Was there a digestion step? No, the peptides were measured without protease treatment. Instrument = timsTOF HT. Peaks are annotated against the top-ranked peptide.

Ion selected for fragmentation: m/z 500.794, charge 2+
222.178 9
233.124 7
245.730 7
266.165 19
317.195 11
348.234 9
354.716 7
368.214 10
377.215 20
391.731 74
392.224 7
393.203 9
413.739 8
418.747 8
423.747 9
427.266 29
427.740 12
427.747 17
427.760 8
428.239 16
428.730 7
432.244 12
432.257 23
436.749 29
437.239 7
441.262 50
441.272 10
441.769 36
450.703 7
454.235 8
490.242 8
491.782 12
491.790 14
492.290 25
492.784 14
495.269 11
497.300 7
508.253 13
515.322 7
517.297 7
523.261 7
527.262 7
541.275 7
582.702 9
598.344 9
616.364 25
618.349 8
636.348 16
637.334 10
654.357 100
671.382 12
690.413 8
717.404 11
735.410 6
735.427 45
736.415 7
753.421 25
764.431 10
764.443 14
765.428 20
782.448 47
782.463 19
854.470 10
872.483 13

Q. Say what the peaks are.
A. 654.36 [b6]; 391.73 [b7++]; 441.26 [b8++]; 782.45 [b7]; 735.43 [y7]; 436.75 [y8++]; 616.36 [y6-H2O]; 432.26 [b8-H2O++]; 765.43 [b7-NH3]; 266.17 [b2]; 428.24 [y8-NH3++]; 636.35 [b6-H2O]; 764.44 [b7-H2O]; 491.79 [p-H2O++]; 872.48 [y8]; 427.74 [y8-H2O++]; 717.40 [y7-H2O]; 368.21 [y7++]; 854.47 [y8-H2O]; 637.33 [b6-NH3]; 454.24 [b4]; 541.28 [b5]; 523.26 [b5-H2O]

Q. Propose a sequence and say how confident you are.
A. KHTSSLKVT - 99%

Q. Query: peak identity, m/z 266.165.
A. m/z 266.165 is b2: the first 2 residues (KH), charge 1+.

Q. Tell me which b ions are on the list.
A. b2, b4, b5, b6, b7 and b8.